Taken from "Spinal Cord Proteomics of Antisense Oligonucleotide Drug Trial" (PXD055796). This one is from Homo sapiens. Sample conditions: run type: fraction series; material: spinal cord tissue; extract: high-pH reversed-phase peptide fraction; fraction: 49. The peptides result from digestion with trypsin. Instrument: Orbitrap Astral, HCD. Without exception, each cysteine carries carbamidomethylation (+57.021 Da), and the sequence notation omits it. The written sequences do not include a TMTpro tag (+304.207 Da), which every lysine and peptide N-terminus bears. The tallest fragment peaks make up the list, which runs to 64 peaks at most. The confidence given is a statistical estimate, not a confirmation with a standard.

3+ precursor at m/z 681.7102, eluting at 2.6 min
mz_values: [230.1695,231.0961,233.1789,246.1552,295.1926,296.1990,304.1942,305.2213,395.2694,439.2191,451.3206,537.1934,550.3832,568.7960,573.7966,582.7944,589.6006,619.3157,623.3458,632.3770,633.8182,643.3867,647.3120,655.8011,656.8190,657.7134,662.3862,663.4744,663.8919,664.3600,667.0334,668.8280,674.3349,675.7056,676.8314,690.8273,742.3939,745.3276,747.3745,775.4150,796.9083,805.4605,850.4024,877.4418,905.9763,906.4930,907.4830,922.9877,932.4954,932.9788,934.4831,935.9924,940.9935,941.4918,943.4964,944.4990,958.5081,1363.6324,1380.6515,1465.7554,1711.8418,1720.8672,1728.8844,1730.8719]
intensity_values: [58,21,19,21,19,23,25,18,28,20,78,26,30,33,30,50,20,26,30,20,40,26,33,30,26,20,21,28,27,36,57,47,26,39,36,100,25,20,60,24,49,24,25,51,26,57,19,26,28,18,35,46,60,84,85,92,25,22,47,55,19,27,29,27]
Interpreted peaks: b2^2+ = 295.1926, y1 = 451.3206, y2 = 550.3832, b7-H2O^2+ = 573.7966, b7^2+ = 582.7944, b8^2+ = 647.3120, y3 = 663.4744, prec-H2O^3+ = 675.7056, b9^2+ = 690.8273, b10^2+ = 747.3745, b11^2+ = 796.9083, b4 = 805.4605, a5 = 906.4930, b5 = 934.4831, b9-NH3 = 1363.6324, b9 = 1380.6515
Potential peptides:
1. QRN(deam)TETEESLVK (prob. 0.95)
PTMs: deamidation on N3
Explained intensity: 31%
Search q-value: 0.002
Measured neutral mass: 2042.109 Da